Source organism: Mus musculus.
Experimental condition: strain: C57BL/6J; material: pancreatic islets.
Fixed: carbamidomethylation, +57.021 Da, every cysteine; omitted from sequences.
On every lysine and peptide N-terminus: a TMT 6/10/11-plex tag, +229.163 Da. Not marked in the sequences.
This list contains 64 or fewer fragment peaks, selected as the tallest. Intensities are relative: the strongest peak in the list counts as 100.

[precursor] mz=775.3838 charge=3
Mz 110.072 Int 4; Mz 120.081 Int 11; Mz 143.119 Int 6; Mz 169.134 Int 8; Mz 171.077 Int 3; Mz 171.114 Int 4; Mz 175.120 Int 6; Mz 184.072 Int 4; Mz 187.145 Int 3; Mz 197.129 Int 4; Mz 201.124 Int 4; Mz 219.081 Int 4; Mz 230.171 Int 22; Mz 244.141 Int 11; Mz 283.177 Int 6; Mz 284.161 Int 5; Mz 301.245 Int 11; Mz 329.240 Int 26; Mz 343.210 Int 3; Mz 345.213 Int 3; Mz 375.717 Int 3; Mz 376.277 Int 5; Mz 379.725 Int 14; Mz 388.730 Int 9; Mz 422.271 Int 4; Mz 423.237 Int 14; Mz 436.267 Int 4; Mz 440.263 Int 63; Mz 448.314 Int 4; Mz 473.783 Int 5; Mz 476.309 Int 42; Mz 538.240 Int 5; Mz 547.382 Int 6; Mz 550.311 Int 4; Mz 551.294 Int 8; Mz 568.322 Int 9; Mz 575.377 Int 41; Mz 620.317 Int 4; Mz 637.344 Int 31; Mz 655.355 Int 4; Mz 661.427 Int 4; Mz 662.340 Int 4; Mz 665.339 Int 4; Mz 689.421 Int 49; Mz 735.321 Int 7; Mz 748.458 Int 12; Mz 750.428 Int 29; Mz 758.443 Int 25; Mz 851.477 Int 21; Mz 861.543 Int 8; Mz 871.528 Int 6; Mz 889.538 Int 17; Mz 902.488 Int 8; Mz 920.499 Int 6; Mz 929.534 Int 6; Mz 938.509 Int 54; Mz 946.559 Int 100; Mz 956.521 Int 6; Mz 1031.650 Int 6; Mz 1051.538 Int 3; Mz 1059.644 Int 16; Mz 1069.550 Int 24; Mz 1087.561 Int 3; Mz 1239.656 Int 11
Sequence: VFVNSLGLMS[+79.9663]TLSQPVS[+79.9663]R
Assignment confidence: 50%
Alternative assignments: VFVNSLGLMST[+79.9663]LSQPVS[+79.9663]R (confidence 30%); VFVNSLGLMSTLS[+79.9663]QPVS[+79.9663]R (confidence 20%)
From protein: A-kinase anchor protein SPHKAP (Sphkap, Q6NSW3); Protein's organism: Mus musculus
Assigned peaks under the best match:
Mz 110.072 Int 4 [?]; Mz 120.081 Int 11 [immonium F]; Mz 143.119 Int 6 [int LG-CO]; Mz 169.134 Int 8 [int PV-CO]; Mz 171.077 Int 3 [?]; Mz 171.114 Int 4 [int LG]; Mz 175.120 Int 6 [y1]; Mz 184.072 Int 4 [?]; Mz 187.145 Int 3 [?]; Mz 197.129 Int 4 [int PV]; Mz 201.124 Int 4 [int SL]; Mz 219.081 Int 4 [?]; Mz 230.171 Int 22 [tag ion]; Mz 244.141 Int 11 [y2-H3PO4]; Mz 283.177 Int 6 [?]; Mz 284.161 Int 5 [?]; Mz 301.245 Int 11 [a1]; Mz 329.240 Int 26 [b1]; Mz 343.210 Int 3 [y3-H3PO4]; Mz 345.213 Int 3 [?]; Mz 375.717 Int 3 [?]; Mz 376.277 Int 5 [?]; Mz 379.725 Int 14 [?]; Mz 388.730 Int 9 [?]; Mz 422.271 Int 4 [?]; Mz 423.237 Int 14 [?]; Mz 436.267 Int 4 [?]; Mz 440.263 Int 63 [y4-H3PO4]; Mz 448.314 Int 4 [a2]; Mz 473.783 Int 5 [?]; Mz 476.309 Int 42 [b2]; Mz 538.240 Int 5 [y4]; Mz 547.382 Int 6 [a3]; Mz 550.311 Int 4 [?]; Mz 551.294 Int 8 [?]; Mz 568.322 Int 9 [y5-H3PO4]; Mz 575.377 Int 41 [b3]; Mz 620.317 Int 4 [?]; Mz 637.344 Int 31 [?]; Mz 655.355 Int 4 [y6-H3PO4]; Mz 661.427 Int 4 [a4]; Mz 662.340 Int 4 [?]; Mz 665.339 Int 4 [?]; Mz 689.421 Int 49 [b4]; Mz 735.321 Int 7 [y6-H2O]; Mz 748.458 Int 12 [?]; Mz 750.428 Int 29 [?]; Mz 758.443 Int 25 [b5-H2O]; Mz 851.477 Int 21 [?]; Mz 861.543 Int 8 [a6]; Mz 871.528 Int 6 [b6-H2O]; Mz 889.538 Int 17 [b6]; Mz 902.488 Int 8 [?]; Mz 920.499 Int 6 [?]; Mz 929.534 Int 6 [b7-NH3]; Mz 938.509 Int 54 [?]; Mz 946.559 Int 100 [b7]; Mz 956.521 Int 6 [?]; Mz 1031.650 Int 6 [a8]; Mz 1051.538 Int 3 [?]; Mz 1059.644 Int 16 [b8]; Mz 1069.550 Int 24 [?]; Mz 1087.561 Int 3 [?]; Mz 1239.656 Int 11 [?]